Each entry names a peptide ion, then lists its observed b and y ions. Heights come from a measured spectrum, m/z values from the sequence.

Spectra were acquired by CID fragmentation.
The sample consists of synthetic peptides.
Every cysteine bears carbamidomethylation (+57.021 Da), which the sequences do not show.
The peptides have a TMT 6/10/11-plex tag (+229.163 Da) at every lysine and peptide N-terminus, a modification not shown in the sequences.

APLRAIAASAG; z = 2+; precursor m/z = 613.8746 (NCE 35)
234.108 : 2 [y3]
301.207 : 36 [b1]
305.146 : 1 [y4]
369.745 : 7 [b5^2+]
398.260 : 2 [b2]
426.287 : 14 [b6^2+]
461.805 : 23 [b7^2+]
489.267 : 8 [y6]
497.324 : 33 [b8^2+]
511.344 : 5 [b3]
540.840 : 100 [b9^2+]
576.359 : 57 [b10^2+]
667.445 : 4 [b4]
716.405 : 3 [y8]
738.482 : 2 [b5]
829.489 : 2 [y9]
851.566 : 6 [b6]
922.604 : 8 [b7]
926.542 : 97 [y10]
993.641 : 14 [b8]
1080.673 : 5 [b9]

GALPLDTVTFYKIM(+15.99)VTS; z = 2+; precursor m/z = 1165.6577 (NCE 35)
358.229 : 12 [b2]
471.313 : 45 [b3]
681.450 : 11 [b5]
796.477 : 100 [b6]
881.979 : 3 [y13^2+]
883.019 : 51 [b12^2+]
897.524 : 8 [b7]
923.543 : 11 [y6]
930.505 : 1 [y14^2+]
939.561 : 82 [b13^2+]
987.047 : 1 [y15^2+]
996.593 : 19 [b8]
1013.078 : 37 [b14^2+]
1022.566 : 7 [y16^2+]
1062.613 : 60 [b15^2+]
1086.607 : 11 [y7]
1097.640 : 7 [b9]
1113.136 : 28 [b16^2+]
1233.675 : 9 [y8]
1244.709 : 8 [b10]
1334.723 : 18 [y9]
1407.772 : 11 [b11]
1433.791 : 5 [y10]
1534.839 : 46 [y11]
1649.866 : 3 [y12]
1765.030 : 2 [b12]
1860.003 : 23 [y14]
1878.114 : 1 [b13]
1973.087 : 1 [y15]

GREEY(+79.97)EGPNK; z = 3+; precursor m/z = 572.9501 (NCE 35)
188.642 : 2 [y1^2+]
222.150 : 9 [b2^2+]
245.663 : 2 [y2^2+]
286.671 : 16 [b3^2+]
287.192 : 6 [b1]
294.189 : 17 [y3^2+]
322.700 : 9 [y4^2+]
351.193 : 30 [b4^2+]
376.276 : 40 [y1]
387.221 : 3 [y5^2+]
443.293 : 8 [b2]
472.707 : 29 [b5^2+]
490.319 : 24 [y2]
508.736 : 15 [y6^2+]
537.229 : 100 [b6^2+]
565.740 : 39 [b7^2+]
587.371 : 41 [y3]
614.266 : 10 [b8^2+]
637.779 : 1 [y8^2+]
644.393 : 76 [y4]
671.287 : 35 [b9^2+]
701.378 : 3 [b4]
715.829 : 4 [y9^2+]
773.435 : 26 [y5]
944.408 : 4 [b5]
1016.465 : 10 [y6]
1073.450 : 6 [b6]
1130.472 : 5 [b7]
1145.508 : 1 [y7]

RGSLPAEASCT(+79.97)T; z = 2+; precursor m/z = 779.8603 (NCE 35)
386.271 : 11 [b1]
406.253 : 4 [b6^2+]
443.293 : 2 [b2]
461.110 : 8 [y3]
470.774 : 34 [b7^2+]
506.293 : 24 [b8^2+]
530.325 : 12 [b3]
548.142 : 9 [y4]
549.809 : 23 [b9^2+]
619.179 : 18 [y5]
629.824 : 51 [b10^2+]
643.409 : 100 [b4]
720.331 : 23 [b11^2+]
740.462 : 86 [b5]
748.222 : 39 [y6]
811.499 : 18 [b6]
819.259 : 6 [y7]
916.312 : 63 [y8]
940.541 : 64 [b7]
1011.578 : 35 [b8]
1029.396 : 10 [y9]
1098.610 : 14 [b9]
1116.428 : 1 [y10]
1173.449 : 7 [y11]
1258.641 : 3 [b10]

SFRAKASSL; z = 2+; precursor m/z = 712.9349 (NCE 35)
317.202 : 4 [b1]
403.253 : 3 [y6^2+]
464.271 : 4 [b2]
481.303 : 4 [y7^2+]
524.837 : 21 [b5^2+]
554.837 : 6 [y8^2+]
560.356 : 20 [b6^2+]
603.872 : 28 [b7^2+]
620.372 : 15 [b3]
647.388 : 100 [b8^2+]
691.409 : 34 [b4]
734.461 : 9 [y5]
805.498 : 24 [y6]
961.599 : 3 [y7]
1048.667 : 2 [b5]
1108.668 : 4 [y8]
1119.704 : 2 [b6]
1206.736 : 1 [b7]